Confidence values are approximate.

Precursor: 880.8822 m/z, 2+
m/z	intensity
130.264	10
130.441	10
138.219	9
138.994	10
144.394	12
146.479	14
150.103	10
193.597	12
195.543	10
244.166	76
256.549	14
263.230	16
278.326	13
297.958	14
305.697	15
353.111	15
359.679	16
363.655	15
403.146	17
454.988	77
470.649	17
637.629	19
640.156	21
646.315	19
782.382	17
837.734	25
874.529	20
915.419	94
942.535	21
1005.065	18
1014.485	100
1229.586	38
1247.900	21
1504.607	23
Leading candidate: ADESESQVENNDAQPK, very likely
Modified residues: none
Error: +0.1 ppm
Bonds covered: 5 of 15
Residues whose order the peaks leave open: A1-S4, S6-Q7, E9-Q14, P15-K16
Peak annotations:
- y2, 244.166
- b4, 403.146
- y8, 915.419
- y9, 1014.485
- y11, 1229.586

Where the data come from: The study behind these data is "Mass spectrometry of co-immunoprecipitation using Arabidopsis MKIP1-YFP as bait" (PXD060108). The material is from Arabidopsis thaliana. Conditions of this sample: strain: Col-0; extract: anti-YFP co-immunoprecipitate. The digesting enzyme was trypsin. Acquisition was done on Q Exactive. Processing: isotope clusters collapsed and converted to charge 1; other peaks left as measured.